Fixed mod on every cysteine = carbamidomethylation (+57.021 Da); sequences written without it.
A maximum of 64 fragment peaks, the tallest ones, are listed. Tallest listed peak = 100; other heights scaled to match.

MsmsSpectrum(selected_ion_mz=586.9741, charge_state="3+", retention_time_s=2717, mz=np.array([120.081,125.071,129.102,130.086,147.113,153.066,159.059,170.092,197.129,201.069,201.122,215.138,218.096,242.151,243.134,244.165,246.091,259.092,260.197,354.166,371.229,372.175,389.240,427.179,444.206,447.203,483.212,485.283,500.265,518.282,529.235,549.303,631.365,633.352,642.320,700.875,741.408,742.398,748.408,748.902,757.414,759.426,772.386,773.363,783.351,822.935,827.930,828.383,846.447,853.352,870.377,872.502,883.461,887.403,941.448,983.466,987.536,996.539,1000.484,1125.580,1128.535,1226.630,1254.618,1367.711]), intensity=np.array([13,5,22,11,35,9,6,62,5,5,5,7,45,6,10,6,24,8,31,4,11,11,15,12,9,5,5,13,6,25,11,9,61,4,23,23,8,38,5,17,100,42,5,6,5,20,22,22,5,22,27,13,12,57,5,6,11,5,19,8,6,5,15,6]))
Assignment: NMIREQDLQLEELK (0.99)
Modified residues: none; Monoisotopic mass: 1757.8982 Da; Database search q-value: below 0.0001; Protein match: General vesicular transport factor p115 (Uso1, Q9Z1Z0); Precursor neutral mass: 1757.900 Da; Order taken from the database: R4-Q6
Fragment assignments: 129.102 = y1-H2O+ | 130.086 = y1-NH3+ | 147.113 = y1+ | 215.138 = internal-LE-CO | 218.096 = a2+ | 242.151 = internal-LQ | 243.134 = internal-LE | 246.091 = b2+ | 259.092 = internal-EE | 260.197 = y2+ | 354.166 = internal-LEE-H2O | 371.229 = y3-H2O+ | 372.175 = internal-LEE | 389.240 = y3+ | 444.206 = b7++ | 518.282 = y4+ | 529.235 = internal-REQD | 631.365 = y5+ | 700.875 = y11++ | 741.408 = y6-H2O+ | 742.398 = y6-NH3+ | 748.408 = y12-H2O++ | 748.902 = y12-NH3++ | 757.414 = y12++ | 759.426 = y6+ | 822.935 = y13++ | 870.377 = b7-NH3+ | 872.502 = y7+ | 887.403 = b7+ | 983.466 = b8-NH3+ | 987.536 = y8+ | 1000.484 = b8+ | 1226.630 = y10-H2O+

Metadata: Species in the dataset: Homo sapiens and Mus musculus. enzyme=trypsin. Ions fragmented via HCD.